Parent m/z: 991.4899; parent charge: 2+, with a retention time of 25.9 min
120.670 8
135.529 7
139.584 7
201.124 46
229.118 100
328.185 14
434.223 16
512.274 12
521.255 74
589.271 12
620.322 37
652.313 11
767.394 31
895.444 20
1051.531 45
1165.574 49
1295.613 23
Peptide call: VEVTTSAENGVQFVSSAEK (near certain, 99%)
Modified residues: none
Matched intensity: 87%
Backbone bonds with an ion: 9 of 18
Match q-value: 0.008
From protein: Eukaryotic porin protein (ACA1_105930, L8GMR7)
Species: Acanthamoeba castellanii
Residues the ladder does not order: V1-E2, T4-E8, G10-V11, S16-K19
Labelled peaks: 201.124 [a2+], 229.118 [b2+], 328.185 [b3+], 434.223 [y4+], 512.274 [b5-H2O+], 521.255 [y5+], 620.322 [y6+], 767.394 [y7+], 895.444 [y8+], 1051.531 [y10+], 1165.574 [y11+]

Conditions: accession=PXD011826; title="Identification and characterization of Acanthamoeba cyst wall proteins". Biological source: Acanthamoeba castellanii str. Neff. Digest: trypsin.